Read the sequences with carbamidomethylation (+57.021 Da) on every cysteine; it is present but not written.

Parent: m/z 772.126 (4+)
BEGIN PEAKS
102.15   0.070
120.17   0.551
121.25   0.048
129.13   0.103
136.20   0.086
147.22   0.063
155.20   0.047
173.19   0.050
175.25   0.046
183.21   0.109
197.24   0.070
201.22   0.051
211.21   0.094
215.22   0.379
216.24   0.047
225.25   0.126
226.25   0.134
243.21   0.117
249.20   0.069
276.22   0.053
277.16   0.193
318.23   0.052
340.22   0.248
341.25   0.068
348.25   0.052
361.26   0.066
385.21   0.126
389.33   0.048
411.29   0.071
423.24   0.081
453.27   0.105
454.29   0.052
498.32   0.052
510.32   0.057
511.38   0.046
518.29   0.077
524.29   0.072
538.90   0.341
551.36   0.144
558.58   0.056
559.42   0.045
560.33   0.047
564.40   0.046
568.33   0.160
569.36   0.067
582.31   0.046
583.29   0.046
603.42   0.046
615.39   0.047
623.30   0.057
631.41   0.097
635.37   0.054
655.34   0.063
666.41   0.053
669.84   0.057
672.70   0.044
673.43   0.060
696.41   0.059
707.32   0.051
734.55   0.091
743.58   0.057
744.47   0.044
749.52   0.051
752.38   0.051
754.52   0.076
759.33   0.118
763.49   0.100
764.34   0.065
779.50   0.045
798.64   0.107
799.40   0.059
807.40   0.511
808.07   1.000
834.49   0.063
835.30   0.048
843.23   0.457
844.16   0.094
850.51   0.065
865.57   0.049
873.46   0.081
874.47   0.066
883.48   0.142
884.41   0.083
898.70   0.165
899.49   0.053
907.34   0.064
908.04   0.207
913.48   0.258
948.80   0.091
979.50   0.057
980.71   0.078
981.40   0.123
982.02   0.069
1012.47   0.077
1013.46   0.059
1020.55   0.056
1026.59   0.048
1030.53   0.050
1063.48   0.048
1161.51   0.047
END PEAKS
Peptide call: EIPLELDSDLFEAPGDDLHEALDKFEK - 99%
Modified residues: none
Monoisotopic mass: 3084.4815 Da
Explained intensity: 40%
Backbone bonds with an ion: 15 of 26
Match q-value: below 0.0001
Precursor neutral mass: 3084.475 Da
Order not fixed by the main ion series: E1-I2, L6-D9, F11-E12, P14-H19, F25-E26
Fragment annotation:
120.17 → imm(F)
807.40 → y14++
843.23 → y15++
215.22 → a2
538.90 → y14+++
340.22 → b3
898.70 → y16-H2O++
551.36 → y4
225.25 → b2-H2O
981.40 → y17++
243.21 → b2
798.64 → y14-H2O++
453.27 → b4
129.13 → y1-H2O
948.80 → y25+++
423.24 → y3
1012.47 → b9
102.15 → a1
850.51 → y7
147.22 → y1
1013.46 → b9 13C
979.50 → y8
666.41 → y5
582.31 → b5
779.50 → y6

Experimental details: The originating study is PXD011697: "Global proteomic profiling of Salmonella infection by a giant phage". Conditions of this sample: organism: Salmonella enterica serovar Typhimurium; material: cells; medium: M9CA medium with glucose. Digestion of the proteins employed trypsin. Tandem mass spectra were obtained on Orbitrap Fusion Lumos. Fragments were measured at unit resolution, so match them within 0.5 m/z.